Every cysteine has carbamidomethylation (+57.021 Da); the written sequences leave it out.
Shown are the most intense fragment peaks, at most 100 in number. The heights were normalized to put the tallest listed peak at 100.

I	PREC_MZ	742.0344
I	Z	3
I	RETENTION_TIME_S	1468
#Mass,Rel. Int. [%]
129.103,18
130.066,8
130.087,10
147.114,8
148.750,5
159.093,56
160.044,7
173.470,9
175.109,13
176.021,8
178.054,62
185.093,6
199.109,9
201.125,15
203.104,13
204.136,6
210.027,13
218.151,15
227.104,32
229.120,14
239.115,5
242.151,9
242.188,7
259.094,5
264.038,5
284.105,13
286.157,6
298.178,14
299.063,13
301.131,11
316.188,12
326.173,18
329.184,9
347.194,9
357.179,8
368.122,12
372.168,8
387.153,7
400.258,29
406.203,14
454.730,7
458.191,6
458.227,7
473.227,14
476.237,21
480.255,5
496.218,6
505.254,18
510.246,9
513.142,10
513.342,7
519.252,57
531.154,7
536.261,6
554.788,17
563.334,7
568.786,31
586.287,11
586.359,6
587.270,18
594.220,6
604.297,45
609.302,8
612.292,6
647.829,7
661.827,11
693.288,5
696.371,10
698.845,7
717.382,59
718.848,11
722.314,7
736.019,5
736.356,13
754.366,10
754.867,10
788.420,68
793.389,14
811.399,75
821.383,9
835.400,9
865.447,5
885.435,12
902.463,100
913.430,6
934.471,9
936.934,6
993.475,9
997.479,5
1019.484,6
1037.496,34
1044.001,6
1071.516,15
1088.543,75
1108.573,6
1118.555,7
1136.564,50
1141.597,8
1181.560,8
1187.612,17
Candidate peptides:
  TTLKHDDPEVWNAIQEEAK, near certain, 99%
PTMs: none
Elemental formula: C97H150N26O34
Precursor mass error: +0.3 ppm
Intensity explained: 75%
Bond coverage: 15 of 18
Organism: Kuenenia stuttgartiensis
Order not fixed by the main ion series: K4-D6
Peak annotations: y1-H2O 129.103; y1-NH3 130.087; y1 147.114; imm W 159.093; a2 175.109; b2-H2O 185.093; int. PE-CO 199.109; y2-NH3 201.125; b2 203.104; y2 218.151; int. PE 227.104; int. EV 229.120; int. IQ 242.151; int. LK 242.188; int. EE 259.094; int. VW 286.157; b3-H2O 298.178; int. WN 301.131; b3 316.188; int. PEV 326.173; y3-H2O 329.184; y3 347.194; int. HDD 368.122; int. WNA 372.168; int. QEE 387.153; b7^2+ 406.203; b8^2+ 454.730; int. QEEA 458.191; y4-H2O 458.227; y4 476.237; int. KHDD 496.218; b9-H2O^2+ 510.246; b9^2+ 519.252; y9-NH3^2+ 536.261; b5-H2O 563.334; b10^2+ 568.786; y5-H2O 586.287; y5-NH3 587.270; y5 604.297; b11^2+ 661.827; b6 696.371; y12-NH3^2+ 698.845; y6 717.382; b12^2+ 718.848; precursor-NH3^3+ 736.356; b13^2+ 754.366; b13^2+ isotope 754.867; y7 788.420; b7-H2O 793.389; b7 811.399; y8-NH3 885.435; y8 902.463; b9-H2O 1019.484; b9 1037.496; y9-NH3 1071.516; y9 1088.543; a10 1108.573; b10-H2O 1118.555; b10 1136.564; y10 1187.612

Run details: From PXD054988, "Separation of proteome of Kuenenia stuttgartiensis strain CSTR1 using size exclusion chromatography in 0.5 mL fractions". The origin of the sample is Candidatus Kuenenia stuttgartensis. Sample details: run type: fraction series; strain: CSTR1; material: cell extract; extract: size exclusion fraction F17 (0.5 mL); fraction: F17. Digestion: trypsin. The spectra come from Orbitrap Fusion, and fragmentation was by HCD.